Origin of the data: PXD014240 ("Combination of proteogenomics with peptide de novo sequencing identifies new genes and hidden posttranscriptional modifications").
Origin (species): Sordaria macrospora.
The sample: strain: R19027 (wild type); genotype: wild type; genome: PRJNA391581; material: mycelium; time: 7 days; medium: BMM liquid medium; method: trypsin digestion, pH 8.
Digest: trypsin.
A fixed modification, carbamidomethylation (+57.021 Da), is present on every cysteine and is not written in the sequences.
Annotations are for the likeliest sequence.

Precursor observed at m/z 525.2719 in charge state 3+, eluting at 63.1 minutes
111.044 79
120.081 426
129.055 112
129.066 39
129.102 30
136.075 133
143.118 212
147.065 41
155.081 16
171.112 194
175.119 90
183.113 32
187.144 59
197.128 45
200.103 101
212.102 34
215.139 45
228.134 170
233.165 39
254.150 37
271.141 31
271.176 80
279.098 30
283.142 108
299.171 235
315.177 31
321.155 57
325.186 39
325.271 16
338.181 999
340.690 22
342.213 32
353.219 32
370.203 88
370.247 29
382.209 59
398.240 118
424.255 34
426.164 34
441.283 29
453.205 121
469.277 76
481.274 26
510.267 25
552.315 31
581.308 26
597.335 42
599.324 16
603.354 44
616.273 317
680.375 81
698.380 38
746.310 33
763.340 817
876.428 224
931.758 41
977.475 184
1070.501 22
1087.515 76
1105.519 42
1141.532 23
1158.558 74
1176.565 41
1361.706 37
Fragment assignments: [(175.12, "y1 +R"), (338.18, "y2 +Y"), (453.21, "y3 +D"), (616.27, "y4 +Y"), (763.34, "y5 +F"), (876.43, "y6 +L"), (977.48, "y7 +T"), (1105.52, "y8 +Q"), (1176.57, "y9 +A"), (171.11, "b2 +VA"), (228.13, "b3 +G"), (299.17, "b4 +A"), (398.24, "b5 +V"), (469.28, "b6 +A"), (597.34, "b7 +Q"), (698.38, "b8 +T"), (321.16, "y2-NH3"), (746.31, "y5-NH3"), (1087.52, "y8-H2O"), (1158.56, "y9-H2O"), (680.38, "b8-H2O"), (143.12, "a2"), (271.18, "a4"), (370.25, "a5"), (441.28, "a6"), (129.07, "int. AG"), (187.14, "int. TL-CO"), (197.13, "int. TL-H2O"), (200.10, "int. AQ"), (215.14, "int. TL"), (279.10, "int. YD"), (426.16, "int. FYD"), (120.08, "imm F"), (136.08, "imm Y")]
Proposed sequence: VAGAVAQTLFYDYR (0.99)
Mods: none; Chemical formula: C73H108N18O21; Monoisotopic mass: 1572.7936 Da; Precursor mass error: +0.1 ppm; Backbone bonds with an ion: 12 of 13; Precursor neutral mass: 1572.794 Da; Residues whose order the peaks leave open: V1-A2